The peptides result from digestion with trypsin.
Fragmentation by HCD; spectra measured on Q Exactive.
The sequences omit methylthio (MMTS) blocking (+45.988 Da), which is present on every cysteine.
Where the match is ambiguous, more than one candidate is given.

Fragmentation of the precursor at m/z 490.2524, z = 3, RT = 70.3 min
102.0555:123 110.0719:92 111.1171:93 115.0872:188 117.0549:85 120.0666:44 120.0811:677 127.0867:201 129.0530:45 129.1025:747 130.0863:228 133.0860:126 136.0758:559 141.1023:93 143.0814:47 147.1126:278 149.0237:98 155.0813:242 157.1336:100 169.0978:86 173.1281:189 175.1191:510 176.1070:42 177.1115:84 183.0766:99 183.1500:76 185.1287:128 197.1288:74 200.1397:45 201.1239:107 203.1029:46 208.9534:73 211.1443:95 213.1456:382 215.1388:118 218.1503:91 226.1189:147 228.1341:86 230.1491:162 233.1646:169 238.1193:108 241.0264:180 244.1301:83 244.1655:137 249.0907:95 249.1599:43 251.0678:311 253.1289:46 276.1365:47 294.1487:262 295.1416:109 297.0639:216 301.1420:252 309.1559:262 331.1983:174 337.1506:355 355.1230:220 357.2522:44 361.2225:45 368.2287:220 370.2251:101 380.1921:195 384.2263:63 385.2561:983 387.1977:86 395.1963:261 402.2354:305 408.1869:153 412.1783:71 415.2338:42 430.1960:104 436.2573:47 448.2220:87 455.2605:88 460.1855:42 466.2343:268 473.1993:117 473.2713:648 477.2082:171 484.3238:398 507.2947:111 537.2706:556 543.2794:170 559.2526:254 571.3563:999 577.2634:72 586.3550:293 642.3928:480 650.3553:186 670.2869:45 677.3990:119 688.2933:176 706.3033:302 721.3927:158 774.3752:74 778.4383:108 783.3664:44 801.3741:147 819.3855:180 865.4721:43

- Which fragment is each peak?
  129.1025 is y_1-H2O, 120.0811 is immonium F, 473.2713 is y_5-CH4SO, 537.2706 is y_5, 402.2354 is y_4-CH4SO, 706.3033 is b_6, 586.3550 is y_6-CH4SO, 147.1126 is y_1, 466.2343 is y_4, 294.1487 is y_2, 395.1963 is y_3, 559.2526 is b_5-H2O, 130.0863 is y_1-NH3, 650.3553 is y_6, 819.3855 is b_7, 688.2933 is b_6-H2O, 331.1983 is y_3-CH4SO, 230.1491 is y_2-CH4SO, 226.1189 is int AAT-H2O, 801.3741 is b_7-H2O, 102.0555 is a_1, 430.1960 is int KGDE, 448.2220 is y_4-H2O, 244.1301 is int AAT, 577.2634 is b_5, 276.1365 is y_2-H2O

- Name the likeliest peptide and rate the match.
  1) EFKGDEILAATM(ox)K - highly likely, 90%